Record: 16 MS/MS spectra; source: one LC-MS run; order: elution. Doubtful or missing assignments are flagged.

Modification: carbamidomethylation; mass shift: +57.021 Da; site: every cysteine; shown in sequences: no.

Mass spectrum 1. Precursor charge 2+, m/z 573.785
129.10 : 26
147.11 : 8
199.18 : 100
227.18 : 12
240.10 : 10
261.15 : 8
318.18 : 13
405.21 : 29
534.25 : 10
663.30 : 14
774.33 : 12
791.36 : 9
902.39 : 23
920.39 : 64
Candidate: LIEQEESGGGK, near certain, 99%
Modified residues: none; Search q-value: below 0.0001; Residues the ladder does not order: none
What each peak is:
129.10 : 26 y1-H2O
147.11 : 8 y1
199.18 : 100 a2
227.18 : 12 b2
240.10 : 10 none
261.15 : 8 y3
318.18 : 13 y4
405.21 : 29 y5
534.25 : 10 y6
663.30 : 14 y7
774.33 : 12 y8-NH3
791.36 : 9 y8
902.39 : 23 y9-H2O
920.39 : 64 y9

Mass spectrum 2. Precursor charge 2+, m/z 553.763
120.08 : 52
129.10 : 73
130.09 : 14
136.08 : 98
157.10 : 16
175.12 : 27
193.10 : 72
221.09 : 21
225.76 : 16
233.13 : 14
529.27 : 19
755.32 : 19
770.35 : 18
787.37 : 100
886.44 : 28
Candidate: GYVGNSPAGER, very likely, 90%
Modified residues: none; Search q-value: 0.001; Residues the ladder does not order: G1-Y2, G4-S6, P7-E10
What each peak is:
120.08 : 52 none
129.10 : 73 int. VG-CO
130.09 : 14 none
136.08 : 98 imm Y
157.10 : 16 int. VG
175.12 : 27 y1
193.10 : 72 a2
221.09 : 21 b2
225.76 : 16 none
233.13 : 14 none
529.27 : 19 y5
755.32 : 19 none
770.35 : 18 y8-NH3
787.37 : 100 y8
886.44 : 28 y9

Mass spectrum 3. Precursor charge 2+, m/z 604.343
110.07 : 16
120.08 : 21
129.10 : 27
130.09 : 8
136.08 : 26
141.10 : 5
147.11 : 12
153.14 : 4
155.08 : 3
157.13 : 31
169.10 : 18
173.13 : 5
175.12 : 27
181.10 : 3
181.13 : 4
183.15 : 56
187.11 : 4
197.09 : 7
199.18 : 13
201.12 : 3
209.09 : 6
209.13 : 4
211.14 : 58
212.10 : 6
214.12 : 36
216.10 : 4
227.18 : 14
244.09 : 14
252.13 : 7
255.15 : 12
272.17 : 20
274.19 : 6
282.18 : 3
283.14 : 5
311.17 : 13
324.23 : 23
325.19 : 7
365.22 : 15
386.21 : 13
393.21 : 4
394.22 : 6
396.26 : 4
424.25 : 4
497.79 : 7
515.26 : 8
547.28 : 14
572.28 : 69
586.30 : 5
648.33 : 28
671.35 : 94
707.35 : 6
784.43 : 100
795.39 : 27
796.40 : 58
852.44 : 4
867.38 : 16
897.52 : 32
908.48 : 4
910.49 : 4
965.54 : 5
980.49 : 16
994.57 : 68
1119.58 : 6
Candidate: VNPLLVGENPR, near certain, 99%
Modified residues: none; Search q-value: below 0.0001; Residues the ladder does not order: V1-N2
What each peak is:
110.07 : 16 none
120.08 : 21 none
129.10 : 27 none
130.09 : 8 none
136.08 : 26 none
141.10 : 5 none
147.11 : 12 none
153.14 : 4 none
155.08 : 3 none
157.13 : 31 none
169.10 : 18 none
173.13 : 5 none
175.12 : 27 y1
181.10 : 3 none
181.13 : 4 none
183.15 : 56 int. PL-CO
187.11 : 4 none
197.09 : 7 b2-NH3
199.18 : 13 int. LL-CO
201.12 : 3 none
209.09 : 6 none
209.13 : 4 none
211.14 : 58 int. PL
212.10 : 6 int. NP
214.12 : 36 b2
216.10 : 4 none
227.18 : 14 int. LL
244.09 : 14 int. EN
252.13 : 7 none
255.15 : 12 y2-NH3
272.17 : 20 y2
274.19 : 6 none
282.18 : 3 none
283.14 : 5 none
311.17 : 13 b3
324.23 : 23 int. PLL
325.19 : 7 int. NPL
365.22 : 15 none
386.21 : 13 y3
393.21 : 4 none
394.22 : 6 none
396.26 : 4 a4
424.25 : 4 b4
497.79 : 7 y9++
515.26 : 8 y4
547.28 : 14 none
572.28 : 69 y5
586.30 : 5 none
648.33 : 28 none
671.35 : 94 y6
707.35 : 6 none
784.43 : 100 y7
795.39 : 27 none
796.40 : 58 none
852.44 : 4 none
867.38 : 16 none
897.52 : 32 y8
908.48 : 4 none
910.49 : 4 none
965.54 : 5 none
980.49 : 16 none
994.57 : 68 y9
1119.58 : 6 none

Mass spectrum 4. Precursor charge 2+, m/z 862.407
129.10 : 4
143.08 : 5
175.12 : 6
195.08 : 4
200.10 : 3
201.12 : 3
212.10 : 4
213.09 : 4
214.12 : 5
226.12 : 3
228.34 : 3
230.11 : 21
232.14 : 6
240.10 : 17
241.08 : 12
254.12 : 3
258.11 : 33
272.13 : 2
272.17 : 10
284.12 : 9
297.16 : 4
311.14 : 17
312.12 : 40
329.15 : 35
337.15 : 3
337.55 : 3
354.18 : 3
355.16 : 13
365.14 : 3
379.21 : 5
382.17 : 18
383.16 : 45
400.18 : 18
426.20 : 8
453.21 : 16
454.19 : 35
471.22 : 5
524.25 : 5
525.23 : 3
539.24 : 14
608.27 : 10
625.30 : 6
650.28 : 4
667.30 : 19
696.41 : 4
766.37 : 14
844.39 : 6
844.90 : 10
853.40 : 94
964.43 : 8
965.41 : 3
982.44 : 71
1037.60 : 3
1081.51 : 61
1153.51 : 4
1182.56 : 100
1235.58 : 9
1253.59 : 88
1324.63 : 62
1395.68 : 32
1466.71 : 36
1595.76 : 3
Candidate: QEAAAATVESVQCFGR, near certain, 99%
Modified residues: only the fixed ones; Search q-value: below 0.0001; Residues the ladder does not order: none
What each peak is:
129.10 : 4 none
143.08 : 5 int. AA
175.12 : 6 y1
195.08 : 4 none
200.10 : 3 none
201.12 : 3 int. TV
212.10 : 4 none
213.09 : 4 none
214.12 : 5 int. AAA
226.12 : 3 none
228.34 : 3 none
230.11 : 21 a2
232.14 : 6 y2
240.10 : 17 b2-H2O
241.08 : 12 b2-NH3
254.12 : 3 int. EAA-H2O
258.11 : 33 b2
272.13 : 2 int. EAA
272.17 : 10 none
284.12 : 9 none
297.16 : 4 none
311.14 : 17 b3-H2O
312.12 : 40 b3-NH3
329.15 : 35 b3
337.15 : 3 none
337.55 : 3 none
354.18 : 3 none
355.16 : 13 none
365.14 : 3 none
379.21 : 5 y3
382.17 : 18 b4-H2O
383.16 : 45 b4-NH3
400.18 : 18 b4
426.20 : 8 none
453.21 : 16 b5-H2O
454.19 : 35 b5-NH3
471.22 : 5 b5
524.25 : 5 b6-H2O
525.23 : 3 b6-NH3
539.24 : 14 y4
608.27 : 10 none
625.30 : 6 b7-H2O
650.28 : 4 y5-NH3
667.30 : 19 y5
696.41 : 4 none
766.37 : 14 y6
844.39 : 6 none
844.90 : 10 none
853.40 : 94 y7
964.43 : 8 y8-H2O
965.41 : 3 y8-NH3
982.44 : 71 y8
1037.60 : 3 none
1081.51 : 61 y9
1153.51 : 4 none
1182.56 : 100 y10
1235.58 : 9 y11-H2O
1253.59 : 88 y11
1324.63 : 62 y12
1395.68 : 32 y13
1466.71 : 36 y14
1595.76 : 3 y15

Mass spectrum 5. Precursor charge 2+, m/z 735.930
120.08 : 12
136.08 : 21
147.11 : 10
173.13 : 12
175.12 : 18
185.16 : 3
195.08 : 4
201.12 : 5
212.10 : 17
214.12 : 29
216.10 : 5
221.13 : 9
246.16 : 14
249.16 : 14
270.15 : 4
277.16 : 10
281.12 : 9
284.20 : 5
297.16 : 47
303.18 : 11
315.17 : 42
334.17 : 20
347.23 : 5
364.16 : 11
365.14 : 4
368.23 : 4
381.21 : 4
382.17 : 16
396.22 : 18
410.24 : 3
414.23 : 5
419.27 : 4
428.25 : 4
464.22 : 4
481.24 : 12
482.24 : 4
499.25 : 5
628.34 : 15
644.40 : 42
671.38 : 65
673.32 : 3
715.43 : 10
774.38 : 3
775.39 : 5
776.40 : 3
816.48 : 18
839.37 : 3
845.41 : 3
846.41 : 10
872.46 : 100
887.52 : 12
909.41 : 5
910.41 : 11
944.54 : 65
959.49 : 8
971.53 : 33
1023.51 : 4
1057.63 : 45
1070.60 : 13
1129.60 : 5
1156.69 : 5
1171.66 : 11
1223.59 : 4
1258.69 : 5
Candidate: VNTVLGATAPSLTVK, near certain, 99%
Modified residues: none; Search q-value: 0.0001; Residues the ladder does not order: V1-N2, P10-L12, T13-V14
What each peak is:
120.08 : 12 none
136.08 : 21 none
147.11 : 10 y1
173.13 : 12 none
175.12 : 18 none
185.16 : 3 none
195.08 : 4 none
201.12 : 5 none
212.10 : 17 none
214.12 : 29 b2
216.10 : 5 none
221.13 : 9 none
246.16 : 14 none
249.16 : 14 none
270.15 : 4 int. TAP
277.16 : 10 none
281.12 : 9 none
284.20 : 5 none
297.16 : 47 b3-H2O
303.18 : 11 none
315.17 : 42 b3
334.17 : 20 none
347.23 : 5 y3
364.16 : 11 none
365.14 : 4 none
368.23 : 4 none
381.21 : 4 none
382.17 : 16 none
396.22 : 18 b4-H2O
410.24 : 3 none
414.23 : 5 b4
419.27 : 4 none
428.25 : 4 int. NTVL
464.22 : 4 none
481.24 : 12 none
482.24 : 4 none
499.25 : 5 none
628.34 : 15 none
644.40 : 42 y6
671.38 : 65 none
673.32 : 3 none
715.43 : 10 y7
774.38 : 3 none
775.39 : 5 none
776.40 : 3 none
816.48 : 18 y8
839.37 : 3 none
845.41 : 3 none
846.41 : 10 none
872.46 : 100 none
887.52 : 12 y9
909.41 : 5 none
910.41 : 11 none
944.54 : 65 y10
959.49 : 8 none
971.53 : 33 none
1023.51 : 4 none
1057.63 : 45 y11
1070.60 : 13 none
1129.60 : 5 none
1156.69 : 5 y12
1171.66 : 11 none
1223.59 : 4 none
1258.69 : 5 none

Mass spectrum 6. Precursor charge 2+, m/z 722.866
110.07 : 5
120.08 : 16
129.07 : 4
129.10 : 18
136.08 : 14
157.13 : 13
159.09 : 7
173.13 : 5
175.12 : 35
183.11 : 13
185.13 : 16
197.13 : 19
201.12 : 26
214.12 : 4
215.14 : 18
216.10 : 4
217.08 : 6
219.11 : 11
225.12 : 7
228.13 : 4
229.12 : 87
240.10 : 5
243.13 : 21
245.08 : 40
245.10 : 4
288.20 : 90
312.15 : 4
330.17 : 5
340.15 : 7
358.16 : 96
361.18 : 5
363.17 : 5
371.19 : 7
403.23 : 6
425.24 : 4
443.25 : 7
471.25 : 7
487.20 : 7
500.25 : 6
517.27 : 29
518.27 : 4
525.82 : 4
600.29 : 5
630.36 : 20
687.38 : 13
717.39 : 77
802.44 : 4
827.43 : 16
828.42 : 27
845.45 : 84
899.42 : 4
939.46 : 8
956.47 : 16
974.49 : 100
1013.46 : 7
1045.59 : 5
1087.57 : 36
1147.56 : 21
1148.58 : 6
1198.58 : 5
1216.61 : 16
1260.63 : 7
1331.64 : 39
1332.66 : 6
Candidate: IDELEQSINDLR, near certain, 99%
Modified residues: none; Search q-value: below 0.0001; Residues the ladder does not order: none
What each peak is:
110.07 : 5 none
120.08 : 16 none
129.07 : 4 none
129.10 : 18 none
136.08 : 14 none
157.13 : 13 none
159.09 : 7 none
173.13 : 5 none
175.12 : 35 y1
183.11 : 13 none
185.13 : 16 none
197.13 : 19 none
201.12 : 26 a2
214.12 : 4 none
215.14 : 18 int. EL-CO
216.10 : 4 int. QS
217.08 : 6 int. DE-CO
219.11 : 11 none
225.12 : 7 int. EL-H2O
228.13 : 4 int. IN
229.12 : 87 b2
240.10 : 5 none
243.13 : 21 int. EL
245.08 : 40 int. DE
245.10 : 4 none
288.20 : 90 y2
312.15 : 4 none
330.17 : 5 a3
340.15 : 7 b3-H2O
358.16 : 96 b3
361.18 : 5 none
363.17 : 5 none
371.19 : 7 int. LEQ
403.23 : 6 y3
425.24 : 4 none
443.25 : 7 a4
471.25 : 7 b4
487.20 : 7 int. DELE
500.25 : 6 y4-NH3
517.27 : 29 y4
518.27 : 4 none
525.82 : 4 none
600.29 : 5 b5
630.36 : 20 y5
687.38 : 13 none
717.39 : 77 y6
802.44 : 4 none
827.43 : 16 y7-H2O
828.42 : 27 y7-NH3
845.45 : 84 y7
899.42 : 4 none
939.46 : 8 none
956.47 : 16 y8-H2O
974.49 : 100 y8
1013.46 : 7 none
1045.59 : 5 none
1087.57 : 36 y9
1147.56 : 21 none
1148.58 : 6 none
1198.58 : 5 none
1216.61 : 16 y10
1260.63 : 7 none
1331.64 : 39 y11
1332.66 : 6 none

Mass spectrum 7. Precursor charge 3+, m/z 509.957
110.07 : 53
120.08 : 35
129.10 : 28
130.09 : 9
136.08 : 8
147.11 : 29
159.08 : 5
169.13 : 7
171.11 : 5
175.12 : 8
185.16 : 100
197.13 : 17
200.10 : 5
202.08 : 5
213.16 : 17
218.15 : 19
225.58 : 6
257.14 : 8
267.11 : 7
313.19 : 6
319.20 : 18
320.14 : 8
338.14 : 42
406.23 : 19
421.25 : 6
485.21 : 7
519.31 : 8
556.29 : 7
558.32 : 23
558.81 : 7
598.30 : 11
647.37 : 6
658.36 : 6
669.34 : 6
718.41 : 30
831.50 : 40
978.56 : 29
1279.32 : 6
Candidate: LVAEHFLAQISTAK, near certain, 99%
Modified residues: none; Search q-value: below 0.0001; Residues the ladder does not order: L1-V2, A3-E4
What each peak is:
110.07 : 53 imm H
120.08 : 35 imm F
129.10 : 28 y1-H2O
130.09 : 9 y1-NH3
136.08 : 8 none
147.11 : 29 y1
159.08 : 5 none
169.13 : 7 none
171.11 : 5 int. VA
175.12 : 8 none
185.16 : 100 a2
197.13 : 17 none
200.10 : 5 int. AQ
202.08 : 5 none
213.16 : 17 b2
218.15 : 19 y2
225.58 : 6 none
257.14 : 8 none
267.11 : 7 int. EH
313.19 : 6 int. LAQ
319.20 : 18 y3
320.14 : 8 int. AEH-H2O
338.14 : 42 int. AEH
406.23 : 19 y4
421.25 : 6 none
485.21 : 7 int. AEHF
519.31 : 8 y5
556.29 : 7 none
558.32 : 23 y10++
558.81 : 7 none
598.30 : 11 none
647.37 : 6 y6
658.36 : 6 y12++
669.34 : 6 none
718.41 : 30 y7
831.50 : 40 y8
978.56 : 29 y9
1279.32 : 6 none

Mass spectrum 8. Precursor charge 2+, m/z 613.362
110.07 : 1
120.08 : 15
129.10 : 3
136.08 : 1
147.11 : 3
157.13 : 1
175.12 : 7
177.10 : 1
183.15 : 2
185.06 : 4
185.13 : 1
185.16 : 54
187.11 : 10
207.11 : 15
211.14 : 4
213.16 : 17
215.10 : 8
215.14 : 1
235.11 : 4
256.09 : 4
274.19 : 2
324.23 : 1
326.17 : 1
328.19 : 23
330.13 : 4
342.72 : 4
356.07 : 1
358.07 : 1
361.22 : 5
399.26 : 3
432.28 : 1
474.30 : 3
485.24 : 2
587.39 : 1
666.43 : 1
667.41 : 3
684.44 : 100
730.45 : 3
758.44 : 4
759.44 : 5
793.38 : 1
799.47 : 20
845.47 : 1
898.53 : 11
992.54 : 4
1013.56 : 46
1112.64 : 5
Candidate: LVDVDPLISVR, near certain, 99%
Modified residues: none; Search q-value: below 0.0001; Residues the ladder does not order: none
What each peak is:
110.07 : 1 none
120.08 : 15 none
129.10 : 3 none
136.08 : 1 none
147.11 : 3 none
157.13 : 1 none
175.12 : 7 y1
177.10 : 1 none
183.15 : 2 int. PL-CO
185.06 : 4 none
185.13 : 1 none
185.16 : 54 a2
187.11 : 10 int. SV
207.11 : 15 none
211.14 : 4 int. PL
213.16 : 17 b2
215.10 : 8 int. VD
215.14 : 1 none
235.11 : 4 none
256.09 : 4 none
274.19 : 2 y2
324.23 : 1 int. PLI
326.17 : 1 int. DPL
328.19 : 23 b3
330.13 : 4 int. DVD
342.72 : 4 y6++
356.07 : 1 none
358.07 : 1 none
361.22 : 5 y3
399.26 : 3 none
432.28 : 1 none
474.30 : 3 y4
485.24 : 2 none
587.39 : 1 y5
666.43 : 1 y6-H2O
667.41 : 3 y6-NH3
684.44 : 100 y6
730.45 : 3 none
758.44 : 4 none
759.44 : 5 none
793.38 : 1 none
799.47 : 20 y7
845.47 : 1 none
898.53 : 11 y8
992.54 : 4 none
1013.56 : 46 y9
1112.64 : 5 y10
Further peaks fit a co-eluting peptide: SFFDANLALTK, 2+, precursor 613.83. Ions: y1 147.11, b2 235.11, y4 432.28, y7 730.45, y8 845.47, y9 992.54

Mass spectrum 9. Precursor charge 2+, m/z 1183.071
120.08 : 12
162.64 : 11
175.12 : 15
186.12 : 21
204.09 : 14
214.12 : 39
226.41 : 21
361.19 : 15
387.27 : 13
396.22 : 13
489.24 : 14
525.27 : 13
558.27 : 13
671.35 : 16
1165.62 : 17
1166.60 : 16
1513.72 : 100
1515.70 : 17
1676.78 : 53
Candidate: NVFGASIYPDVDATNLYYGGTK, very likely, 90%
Modified residues: none; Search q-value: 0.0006; Residues the ladder does not order: N1-V2, G4-I7, P9-Y17, Y18-K22
What each peak is:
120.08 : 12 imm F
162.64 : 11 none
175.12 : 15 none
186.12 : 21 a2
204.09 : 14 none
214.12 : 39 b2
226.41 : 21 none
361.19 : 15 b3
387.27 : 13 none
396.22 : 13 none
489.24 : 14 none
525.27 : 13 y5
558.27 : 13 b6-H2O
671.35 : 16 b7-H2O
1165.62 : 17 none
1166.60 : 16 none
1513.72 : 100 y14
1515.70 : 17 none
1676.78 : 53 y15

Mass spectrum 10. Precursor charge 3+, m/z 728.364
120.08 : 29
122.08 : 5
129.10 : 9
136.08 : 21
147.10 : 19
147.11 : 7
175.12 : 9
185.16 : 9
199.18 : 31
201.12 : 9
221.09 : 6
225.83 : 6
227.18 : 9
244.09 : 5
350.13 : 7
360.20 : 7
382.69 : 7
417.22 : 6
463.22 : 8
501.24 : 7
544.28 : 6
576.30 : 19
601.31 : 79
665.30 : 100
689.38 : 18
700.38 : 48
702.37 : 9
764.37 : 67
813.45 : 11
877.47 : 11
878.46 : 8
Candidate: LLGYELLTCDGALVGTM(ox)GQR, very likely, 90%
Modified residues: oxidation on M17; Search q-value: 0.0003; Residues the ladder does not order: G3-E5, L7-L13, G15-M17, G18-Q19
What each peak is:
120.08 : 29 none
122.08 : 5 none
129.10 : 9 none
136.08 : 21 imm Y
147.10 : 19 none
147.11 : 7 none
175.12 : 9 y1
185.16 : 9 none
199.18 : 31 a2
201.12 : 9 none
221.09 : 6 int. GY
225.83 : 6 none
227.18 : 9 b2
244.09 : 5 int. DGA
350.13 : 7 int. GYE
360.20 : 7 y3
382.69 : 7 y7++
417.22 : 6 none
463.22 : 8 int. LGYE
501.24 : 7 none
544.28 : 6 y5-CH4SO
576.30 : 19 b5
601.31 : 79 y6-CH4SO
665.30 : 100 y6
689.38 : 18 b6
700.38 : 48 y7-CH4SO
702.37 : 9 none
764.37 : 67 y7
813.45 : 11 y8-CH4SO
877.47 : 11 none
878.46 : 8 none

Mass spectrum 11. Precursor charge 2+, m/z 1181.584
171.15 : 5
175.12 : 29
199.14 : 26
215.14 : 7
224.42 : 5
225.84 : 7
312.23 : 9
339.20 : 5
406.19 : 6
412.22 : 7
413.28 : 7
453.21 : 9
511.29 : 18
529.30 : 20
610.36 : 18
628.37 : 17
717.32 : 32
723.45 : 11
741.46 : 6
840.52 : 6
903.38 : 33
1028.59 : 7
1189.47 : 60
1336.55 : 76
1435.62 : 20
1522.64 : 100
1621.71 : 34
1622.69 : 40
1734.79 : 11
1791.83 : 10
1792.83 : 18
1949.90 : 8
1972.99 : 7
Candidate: VVITGTGLVSVFGNDADTYYDR, near certain, 99%
Modified residues: none; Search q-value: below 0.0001; Residues the ladder does not order: G5-T6, G13-D15, A16-D17, T18-Y19, Y20-D21
What each peak is:
171.15 : 5 a2
175.12 : 29 y1
199.14 : 26 b2
215.14 : 7 int. IT
224.42 : 5 none
225.84 : 7 none
312.23 : 9 b3
339.20 : 5 none
406.19 : 6 none
412.22 : 7 none
413.28 : 7 b4
453.21 : 9 y3
511.29 : 18 none
529.30 : 20 none
610.36 : 18 b7-H2O
628.37 : 17 b7
717.32 : 32 y5
723.45 : 11 b8-H2O
741.46 : 6 b8
840.52 : 6 b9
903.38 : 33 y7
1028.59 : 7 none
1189.47 : 60 y10
1336.55 : 76 y11
1435.62 : 20 y12
1522.64 : 100 y13
1621.71 : 34 y14
1622.69 : 40 none
1734.79 : 11 y15
1791.83 : 10 y16
1792.83 : 18 y16 iso1
1949.90 : 8 y18
1972.99 : 7 none

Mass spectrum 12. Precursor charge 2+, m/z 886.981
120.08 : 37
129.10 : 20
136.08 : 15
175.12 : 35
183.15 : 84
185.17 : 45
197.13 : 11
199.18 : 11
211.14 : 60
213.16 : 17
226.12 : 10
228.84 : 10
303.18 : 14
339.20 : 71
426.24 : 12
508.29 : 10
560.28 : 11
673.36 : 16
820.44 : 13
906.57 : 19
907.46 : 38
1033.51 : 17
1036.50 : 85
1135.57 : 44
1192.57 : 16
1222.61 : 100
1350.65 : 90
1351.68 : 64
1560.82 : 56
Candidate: VIPIQSVESFIQEQR, near certain, 99%
Modified residues: none; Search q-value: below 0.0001; Residues the ladder does not order: V1-I2, P3-I4, Q12-E13
What each peak is:
120.08 : 37 imm F
129.10 : 20 none
136.08 : 15 none
175.12 : 35 y1
183.15 : 84 int. IP-CO
185.17 : 45 a2
197.13 : 11 none
199.18 : 11 none
211.14 : 60 int. IP
213.16 : 17 b2
226.12 : 10 none
228.84 : 10 none
303.18 : 14 y2
339.20 : 71 int. PIQ
426.24 : 12 int. PIQS
508.29 : 10 none
560.28 : 11 y4
673.36 : 16 y5
820.44 : 13 y6
906.57 : 19 none
907.46 : 38 y7
1033.51 : 17 none
1036.50 : 85 y8
1135.57 : 44 y9
1192.57 : 16 none
1222.61 : 100 y10
1350.65 : 90 y11
1351.68 : 64 none
1560.82 : 56 y13

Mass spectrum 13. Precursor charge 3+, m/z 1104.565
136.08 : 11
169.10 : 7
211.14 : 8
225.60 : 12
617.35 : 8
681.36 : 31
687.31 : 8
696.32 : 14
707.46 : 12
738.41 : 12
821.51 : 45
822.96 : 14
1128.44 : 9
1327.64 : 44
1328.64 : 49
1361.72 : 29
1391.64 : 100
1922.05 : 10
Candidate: NRLPIINPANEEIIGYIPAATEEDVDM(ox)AVK, toss-up, 60%
What each peak is:
136.08 : 11 imm Y
169.10 : 7 int. PA
211.14 : 8 int. LP
225.60 : 12 none
617.35 : 8 none
681.36 : 31 b12++
687.31 : 8 y13-H2O++
696.32 : 14 y13++
707.46 : 12 b6
738.41 : 12 none
821.51 : 45 b7
822.96 : 14 b15++
1128.44 : 9 none
1327.64 : 44 y13-CH4SO
1328.64 : 49 y13-CH4SO iso1
1361.72 : 29 b12
1391.64 : 100 y13
1922.05 : 10 none

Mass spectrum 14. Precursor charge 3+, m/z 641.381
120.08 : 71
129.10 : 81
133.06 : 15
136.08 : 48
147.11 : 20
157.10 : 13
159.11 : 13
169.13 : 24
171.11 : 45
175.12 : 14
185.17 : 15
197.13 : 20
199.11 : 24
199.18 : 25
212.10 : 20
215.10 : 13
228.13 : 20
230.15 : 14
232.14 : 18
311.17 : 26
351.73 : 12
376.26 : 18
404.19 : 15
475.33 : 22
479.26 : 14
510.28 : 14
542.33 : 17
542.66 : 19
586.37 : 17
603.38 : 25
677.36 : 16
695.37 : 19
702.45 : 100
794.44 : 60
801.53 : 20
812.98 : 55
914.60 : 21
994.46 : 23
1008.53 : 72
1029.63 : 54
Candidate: VPTPNVSVVDLVVQVTKK, near certain, 99%
Modified residues: none; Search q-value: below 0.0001; Residues the ladder does not order: V1-P2, P4-S7, T16-K17
What each peak is:
120.08 : 71 none
129.10 : 81 y1-H2O
133.06 : 15 none
136.08 : 48 none
147.11 : 20 y1
157.10 : 13 none
159.11 : 13 none
169.13 : 24 a2
171.11 : 45 int. PT-CO
175.12 : 14 none
185.17 : 15 none
197.13 : 20 b2
199.11 : 24 int. PT
199.18 : 25 none
212.10 : 20 int. PN
215.10 : 13 int. VD
228.13 : 20 int. VQ
230.15 : 14 int. TK
232.14 : 18 none
311.17 : 26 int. PNV
351.73 : 12 y6++
376.26 : 18 y3
404.19 : 15 none
475.33 : 22 y4
479.26 : 14 none
510.28 : 14 none
542.33 : 17 y15+++
542.66 : 19 y15+++ iso1
586.37 : 17 y5-NH3
603.38 : 25 y5
677.36 : 16 b7-H2O
695.37 : 19 b7
702.45 : 100 y6
794.44 : 60 b8
801.53 : 20 y7
812.98 : 55 y15++
914.60 : 21 y8
994.46 : 23 none
1008.53 : 72 b10
1029.63 : 54 y9

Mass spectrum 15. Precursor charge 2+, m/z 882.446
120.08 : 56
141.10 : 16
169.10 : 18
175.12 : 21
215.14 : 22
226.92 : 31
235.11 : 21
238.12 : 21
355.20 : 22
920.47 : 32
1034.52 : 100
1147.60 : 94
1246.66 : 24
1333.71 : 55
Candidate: DFPASVINSVETTLDR, very likely, 90%
Modified residues: none; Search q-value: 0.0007; Residues the ladder does not order: D1-A4, S9-D15
What each peak is:
120.08 : 56 imm F
141.10 : 16 int. PA-CO
169.10 : 18 int. PA
175.12 : 21 y1
215.14 : 22 int. TL
226.92 : 31 none
235.11 : 21 a2
238.12 : 21 none
355.20 : 22 int. PASV
920.47 : 32 y8
1034.52 : 100 y9
1147.60 : 94 y10
1246.66 : 24 y11
1333.71 : 55 y12

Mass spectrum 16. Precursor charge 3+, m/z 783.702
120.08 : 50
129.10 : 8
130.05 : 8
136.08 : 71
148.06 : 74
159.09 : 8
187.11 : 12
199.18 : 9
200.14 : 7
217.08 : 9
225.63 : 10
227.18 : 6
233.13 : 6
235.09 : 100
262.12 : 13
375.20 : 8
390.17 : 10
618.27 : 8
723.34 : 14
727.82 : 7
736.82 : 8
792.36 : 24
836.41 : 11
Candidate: LGYPYELDNYNEAFNLVVSE, toss-up, 60%
What each peak is:
120.08 : 50 imm F
129.10 : 8 none
130.05 : 8 y1-H2O
136.08 : 71 imm Y
148.06 : 74 y1
159.09 : 8 none
187.11 : 12 int. VS
199.18 : 9 none
200.14 : 7 none
217.08 : 9 y2-H2O
225.63 : 10 none
227.18 : 6 none
233.13 : 6 none
235.09 : 100 y2
262.12 : 13 int. FN
375.20 : 8 int. FNL
390.17 : 10 int. PYE
618.27 : 8 int. PYELD
723.34 : 14 b6
727.82 : 7 none
736.82 : 8 none
792.36 : 24 none
836.41 : 11 b7

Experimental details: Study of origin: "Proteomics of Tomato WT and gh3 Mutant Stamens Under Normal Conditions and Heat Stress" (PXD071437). Species: Solanum lycopersicum. The proteins underwent trypsin digestion. MS instrument: Q Exactive.